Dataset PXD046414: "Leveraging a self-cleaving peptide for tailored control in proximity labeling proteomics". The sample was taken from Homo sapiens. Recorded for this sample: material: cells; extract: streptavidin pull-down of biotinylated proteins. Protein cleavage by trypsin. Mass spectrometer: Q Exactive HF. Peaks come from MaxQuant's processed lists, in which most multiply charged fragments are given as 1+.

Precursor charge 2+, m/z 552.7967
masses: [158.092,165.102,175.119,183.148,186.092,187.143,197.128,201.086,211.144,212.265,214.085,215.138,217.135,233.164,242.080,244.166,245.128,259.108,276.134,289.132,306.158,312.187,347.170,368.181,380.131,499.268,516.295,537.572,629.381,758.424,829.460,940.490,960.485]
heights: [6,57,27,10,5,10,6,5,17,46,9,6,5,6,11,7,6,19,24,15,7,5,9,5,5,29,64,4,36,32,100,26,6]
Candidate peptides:
- FQAEIPLMR: very high
Mods: none; Molecular formula: C50H81N13O13S; Monoisotopic mass: 1103.5798 Da; Precursor error: -0.8 ppm; Bonds covered: 6 of 8; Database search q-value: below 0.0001; Organism: Homo sapiens; Residues the ladder does not order: F1-Q2, P6-L7
Ion assignments:
829.46  y7
516.30  y4
629.38  y5
758.42  y6
499.27  y4-NH3
175.12  y1
940.49  y8-NH3
276.13  b2
259.11  b2-NH3
211.14  internal IP
289.13  y2-NH3
183.15  internal IP-CO
347.17  b3
306.16  y2
158.09  y1-NH3
201.09  internal AE